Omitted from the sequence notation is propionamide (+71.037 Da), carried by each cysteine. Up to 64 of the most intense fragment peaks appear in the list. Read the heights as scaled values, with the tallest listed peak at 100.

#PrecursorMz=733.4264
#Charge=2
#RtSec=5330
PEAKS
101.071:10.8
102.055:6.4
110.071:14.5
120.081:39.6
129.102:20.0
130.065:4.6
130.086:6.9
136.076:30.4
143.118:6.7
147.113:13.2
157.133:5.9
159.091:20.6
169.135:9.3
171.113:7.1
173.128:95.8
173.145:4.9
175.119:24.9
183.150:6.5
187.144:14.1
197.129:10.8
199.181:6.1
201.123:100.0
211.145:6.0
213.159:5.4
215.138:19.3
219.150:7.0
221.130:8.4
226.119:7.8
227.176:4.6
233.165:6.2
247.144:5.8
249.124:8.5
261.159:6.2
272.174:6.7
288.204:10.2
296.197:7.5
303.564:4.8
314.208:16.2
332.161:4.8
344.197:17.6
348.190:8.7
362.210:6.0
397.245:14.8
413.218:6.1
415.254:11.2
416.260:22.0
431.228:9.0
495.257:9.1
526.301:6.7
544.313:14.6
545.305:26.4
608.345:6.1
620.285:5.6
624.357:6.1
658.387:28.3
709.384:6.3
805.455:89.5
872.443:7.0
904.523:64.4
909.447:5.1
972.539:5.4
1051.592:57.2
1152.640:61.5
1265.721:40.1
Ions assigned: 175.12 (y1), 288.20 (y2), 416.26 (y3), 545.31 (y4), 658.39 (y5), 805.46 (y6), 904.52 (y7), 1051.59 (y8), 526.30 (y8^2), 1152.64 (y9), 1265.72 (y10), 201.12 (b2), 314.21 (b3), 415.25 (b4), 624.36 (y10-H2O^2), 296.20 (b3-H2O), 397.25 (b4-H2O), 544.31 (b5-H2O), 173.13 (a2), 187.14 (int(LT-CO)), 197.13 (int(LT-H2O)), 213.16 (int(VL)), 215.14 (int(LT)), 219.15 (int(FV-CO)), 221.13 (int(TF-CO)), 233.17 (int(FL-CO)), 247.14 (int(FV)), 249.12 (int(TF)), 261.16 (int(FL)), 348.19 (int(TFV)), 495.26 (int(TFVF)), 101.07 (immonium Q), 102.06 (immonium E), 120.08 (immonium F)
Peptide: TVLTFVFLEQLR
Chance of being right: 0.99
PTMs: none; Elemental formula: C70H112N16O18; Precursor error: +2.9 ppm; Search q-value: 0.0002; Organism: Bos taurus

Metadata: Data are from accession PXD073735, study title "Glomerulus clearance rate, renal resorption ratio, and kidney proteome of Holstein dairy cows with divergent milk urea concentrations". The sample was prepared from Bos taurus. Recorded for this sample: strain: German Holstein; material: kidney cortex and medulla; medium: total mixed ration, 15% crude protein. The proteins underwent trypsin digestion. Spectra were acquired on Q Exactive HF.